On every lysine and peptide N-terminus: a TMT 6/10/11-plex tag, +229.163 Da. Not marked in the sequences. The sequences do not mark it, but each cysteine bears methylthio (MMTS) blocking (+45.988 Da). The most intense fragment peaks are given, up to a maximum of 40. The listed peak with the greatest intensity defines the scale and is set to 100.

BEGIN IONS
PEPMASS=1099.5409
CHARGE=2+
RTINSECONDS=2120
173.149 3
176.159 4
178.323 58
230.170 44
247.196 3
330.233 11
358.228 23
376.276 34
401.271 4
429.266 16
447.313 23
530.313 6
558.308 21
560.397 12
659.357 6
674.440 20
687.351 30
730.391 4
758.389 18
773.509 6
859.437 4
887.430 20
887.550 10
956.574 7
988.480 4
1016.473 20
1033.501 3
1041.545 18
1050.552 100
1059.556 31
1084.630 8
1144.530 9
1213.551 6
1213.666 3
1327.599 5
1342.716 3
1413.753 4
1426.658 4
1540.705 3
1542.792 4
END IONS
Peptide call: QAEEAEEQS[+79.9663]NVNLAK
Reliability: very strong
Modifications: phosphorylation on S9
Molecular formula: C83[13C]8H151N22[15N]2O36P
Monoisotopic mass: 2197.0670 Da
Backbone bonds with an ion: 14 of 14
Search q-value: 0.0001
Assigned peaks:
- 230.170: tag ion
- 330.233: a1
- 358.228: b1
- 376.276: y1
- 401.271: a2
- 429.266: b2
- 447.313: y2
- 530.313: a3
- 558.308: b3
- 560.397: y3
- 659.357: a4
- 674.440: y4
- 687.351: b4
- 730.391: a5
- 758.389: b5
- 773.509: y5
- 859.437: a6
- 887.430: b6
- 887.550: y6
- 956.574: y7-H3PO4
- 988.480: a7
- 1016.473: b7
- 1050.552: prec-H3PO4++
- 1084.630: y8-H3PO4
- 1144.530: b8
- 1213.551: b9-H3PO4
- 1213.666: y9-H3PO4
- 1327.599: b10-H3PO4
- 1342.716: y10-H3PO4
- 1413.753: y11-H3PO4
- 1426.658: b11-H3PO4
- 1540.705: b12-H3PO4
- 1542.792: y12-H3PO4

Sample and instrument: Organism(s): Mus musculus. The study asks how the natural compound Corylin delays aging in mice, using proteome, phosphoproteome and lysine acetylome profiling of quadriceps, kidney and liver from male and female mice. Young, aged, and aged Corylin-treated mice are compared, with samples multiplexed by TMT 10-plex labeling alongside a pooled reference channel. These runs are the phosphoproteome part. The proteins underwent trypsin digestion. Instrument = Orbitrap Fusion Lumos.